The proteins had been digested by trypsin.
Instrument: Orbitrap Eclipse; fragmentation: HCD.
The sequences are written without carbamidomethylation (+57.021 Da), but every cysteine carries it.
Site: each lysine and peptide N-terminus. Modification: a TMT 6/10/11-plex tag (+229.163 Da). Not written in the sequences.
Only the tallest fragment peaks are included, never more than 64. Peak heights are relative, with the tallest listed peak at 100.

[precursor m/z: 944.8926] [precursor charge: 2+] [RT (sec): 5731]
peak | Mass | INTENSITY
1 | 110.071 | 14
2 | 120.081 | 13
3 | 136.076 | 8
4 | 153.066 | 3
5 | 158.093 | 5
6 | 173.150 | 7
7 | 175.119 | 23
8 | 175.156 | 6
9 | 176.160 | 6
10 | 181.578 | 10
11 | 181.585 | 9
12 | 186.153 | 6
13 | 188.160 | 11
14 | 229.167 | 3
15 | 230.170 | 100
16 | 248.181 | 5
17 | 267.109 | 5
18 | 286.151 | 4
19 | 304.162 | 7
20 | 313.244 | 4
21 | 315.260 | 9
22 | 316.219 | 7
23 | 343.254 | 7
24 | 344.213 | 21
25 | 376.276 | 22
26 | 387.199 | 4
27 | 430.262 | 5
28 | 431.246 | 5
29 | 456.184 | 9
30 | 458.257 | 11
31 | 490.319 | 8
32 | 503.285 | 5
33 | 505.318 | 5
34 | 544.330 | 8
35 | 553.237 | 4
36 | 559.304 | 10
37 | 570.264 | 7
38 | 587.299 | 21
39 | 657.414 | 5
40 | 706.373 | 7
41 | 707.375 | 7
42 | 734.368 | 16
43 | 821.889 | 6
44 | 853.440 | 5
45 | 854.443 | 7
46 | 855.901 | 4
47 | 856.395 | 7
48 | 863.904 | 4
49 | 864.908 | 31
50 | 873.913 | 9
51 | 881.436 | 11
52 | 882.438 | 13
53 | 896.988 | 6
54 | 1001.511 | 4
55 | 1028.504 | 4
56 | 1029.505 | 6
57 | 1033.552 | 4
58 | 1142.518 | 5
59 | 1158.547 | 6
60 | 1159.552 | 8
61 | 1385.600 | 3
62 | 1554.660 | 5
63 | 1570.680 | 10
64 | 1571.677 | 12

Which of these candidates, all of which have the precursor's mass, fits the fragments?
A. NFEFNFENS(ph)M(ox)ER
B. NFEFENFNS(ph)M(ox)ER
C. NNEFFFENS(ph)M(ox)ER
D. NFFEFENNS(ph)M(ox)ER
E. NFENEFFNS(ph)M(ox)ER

NNEFFFENS(ph)M(ox)ER, listed as C.

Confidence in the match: high
Marked peaks:
  175.119 y1
  304.162 y2
  344.213 b1
  458.257 b2
  587.299 b3
  734.368 b4
  881.436 b5
  1028.504 b6
  158.093 y1-NH3
  286.151 y2-H2O
  387.199 y3-CH4SO
  316.219 a1
  430.262 a2
  559.304 a3
  706.373 a4
  853.440 a5
  120.081 imm F
  230.170 cleaved tag